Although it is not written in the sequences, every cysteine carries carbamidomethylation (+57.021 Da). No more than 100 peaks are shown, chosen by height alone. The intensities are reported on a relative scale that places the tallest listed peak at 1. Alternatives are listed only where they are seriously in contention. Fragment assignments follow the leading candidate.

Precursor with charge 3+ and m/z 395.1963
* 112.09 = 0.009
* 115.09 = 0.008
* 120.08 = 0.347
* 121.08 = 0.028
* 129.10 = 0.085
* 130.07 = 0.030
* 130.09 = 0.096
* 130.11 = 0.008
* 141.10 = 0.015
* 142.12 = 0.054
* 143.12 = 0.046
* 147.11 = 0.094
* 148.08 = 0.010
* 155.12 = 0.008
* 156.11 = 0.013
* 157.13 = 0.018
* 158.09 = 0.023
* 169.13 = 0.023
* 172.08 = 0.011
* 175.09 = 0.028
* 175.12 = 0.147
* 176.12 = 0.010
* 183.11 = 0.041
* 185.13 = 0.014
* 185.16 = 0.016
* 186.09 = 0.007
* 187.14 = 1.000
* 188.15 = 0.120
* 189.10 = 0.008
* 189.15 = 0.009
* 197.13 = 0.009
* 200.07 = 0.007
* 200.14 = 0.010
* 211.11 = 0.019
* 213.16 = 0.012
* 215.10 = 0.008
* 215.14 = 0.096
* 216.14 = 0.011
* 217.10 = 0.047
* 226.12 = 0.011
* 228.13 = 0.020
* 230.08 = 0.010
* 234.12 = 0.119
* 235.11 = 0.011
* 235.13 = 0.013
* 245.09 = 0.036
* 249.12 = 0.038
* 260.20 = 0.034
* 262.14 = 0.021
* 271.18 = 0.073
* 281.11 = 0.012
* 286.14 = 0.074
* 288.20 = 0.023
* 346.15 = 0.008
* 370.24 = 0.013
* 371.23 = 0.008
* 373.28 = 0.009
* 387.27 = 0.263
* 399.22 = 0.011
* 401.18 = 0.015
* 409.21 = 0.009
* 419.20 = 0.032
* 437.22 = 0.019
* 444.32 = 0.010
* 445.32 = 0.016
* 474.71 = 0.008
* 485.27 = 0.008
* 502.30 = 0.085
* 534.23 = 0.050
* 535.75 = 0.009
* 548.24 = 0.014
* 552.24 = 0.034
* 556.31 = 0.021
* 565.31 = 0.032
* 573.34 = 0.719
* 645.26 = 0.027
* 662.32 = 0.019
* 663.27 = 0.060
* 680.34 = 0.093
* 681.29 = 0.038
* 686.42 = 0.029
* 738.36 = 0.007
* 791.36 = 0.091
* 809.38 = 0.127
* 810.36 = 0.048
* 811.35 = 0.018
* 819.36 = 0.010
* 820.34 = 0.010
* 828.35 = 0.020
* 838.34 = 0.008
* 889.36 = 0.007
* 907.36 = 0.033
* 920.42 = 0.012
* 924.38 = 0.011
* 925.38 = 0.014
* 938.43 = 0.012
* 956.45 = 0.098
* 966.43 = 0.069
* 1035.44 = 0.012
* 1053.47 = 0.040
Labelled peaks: 120.08 (imm F), 809.38 (y6), 956.45 (y7), 130.09 (y1-NH3), 147.11 (y1), 680.34 (y5), 791.36 (y6-H2O), 129.10 (y1-H2O), 534.23 (int DRFD), 1053.47 (y8-NH3), 419.20 (int DRF), 565.31 (y4), 121.08 (imm F+i), 262.14 (y2), 228.13 (b2), 662.32 (y5-H2O), 211.11 (b2-NH3), 401.18 (int EDR), 938.43 (y7-H2O), 200.14 (a2), 112.09 (imm R-NH3), 535.75 (y8²⁺), 409.21 (y3), 130.11 (y1-H2O+i)
Best hit: INFEDRFDK
Match confidence: 0.99
Mods: none
Elemental formula: C53H78N14O17
Calculated monoisotopic mass: 1182.5669 Da
Mass error: +0.1 ppm
Backbone bonds with an ion: 8 of 8
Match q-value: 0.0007

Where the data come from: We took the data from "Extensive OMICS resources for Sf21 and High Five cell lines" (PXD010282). The study's record names Spodoptera frugiperda and Trichoplusia ni. The sample was digested using trypsin. Note that fragments of known charge are reported as if singly charged.